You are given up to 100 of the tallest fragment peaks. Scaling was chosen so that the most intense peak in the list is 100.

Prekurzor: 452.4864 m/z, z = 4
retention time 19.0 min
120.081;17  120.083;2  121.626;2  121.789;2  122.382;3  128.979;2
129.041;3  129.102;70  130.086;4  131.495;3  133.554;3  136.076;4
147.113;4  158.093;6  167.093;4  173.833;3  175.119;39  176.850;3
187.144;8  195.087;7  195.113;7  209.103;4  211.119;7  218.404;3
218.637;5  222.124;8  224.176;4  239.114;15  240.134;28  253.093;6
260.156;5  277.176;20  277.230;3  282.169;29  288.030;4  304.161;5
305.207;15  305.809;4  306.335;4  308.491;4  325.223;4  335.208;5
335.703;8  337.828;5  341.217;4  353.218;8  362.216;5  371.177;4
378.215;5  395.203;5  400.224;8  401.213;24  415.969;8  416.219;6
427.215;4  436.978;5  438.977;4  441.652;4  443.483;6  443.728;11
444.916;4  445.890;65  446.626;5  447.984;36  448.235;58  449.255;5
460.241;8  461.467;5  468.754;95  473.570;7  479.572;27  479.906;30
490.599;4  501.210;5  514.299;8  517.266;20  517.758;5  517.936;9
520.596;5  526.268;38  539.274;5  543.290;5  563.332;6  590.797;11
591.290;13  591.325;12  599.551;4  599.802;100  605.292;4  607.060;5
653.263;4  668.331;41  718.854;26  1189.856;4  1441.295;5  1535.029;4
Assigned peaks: y1 = 175.119 | y2 = 304.161 | y3 = 401.213 | y4 = 514.299 | y5++ = 335.703 | y6++ = 400.224 | y7++ = 468.754 | y8++ = 526.268 | y9++ = 599.802 | y10++ = 668.331 | y10+++ = 445.890 | y11++ = 718.854 | y11+++ = 479.572 | y12+++ = 517.266 | y1-NH3 = 158.093 | y7-NH3++ = 460.241 | y8-NH3++ = 517.758 | y9-H2O++ = 590.797 | y9-NH3++ = 591.290 | b2-H2O = 240.134 | b3-H2O = 353.218 | b5-H2O = 591.325 | b7-H2O++ = 427.215 | precursor-H2O++++ = 447.984 | precursor-NH3++++ = 448.235 | int. TH-CO = 211.119 | int. TH = 239.114 | int. DH = 253.093 | int. THFD = 501.210 | F immonium = 120.081 | y11+++ 13C = 479.906
Sequence: EKITHFDHERIPER, probability 0.99
Modifications: none | Elemental formula: C79H123N25O24 | Theoretical neutral mass: 1805.9173 Da | Precursor mass error: -0.4 ppm | Share of listed intensity explained: 65% | Cleavages seen: 12 of 13 | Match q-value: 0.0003 | Precursor neutral mass: 1805.916 Da

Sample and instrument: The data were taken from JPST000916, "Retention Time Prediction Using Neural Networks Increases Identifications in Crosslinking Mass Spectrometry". The sample material stems from Escherichia coli. Sample details: material: Fanconi anaemia monoubiquitin ligase complex; extract: SCX fractionation; fraction: SCX 25 to 28. The protease here was trypsin. Run on Q Exactive.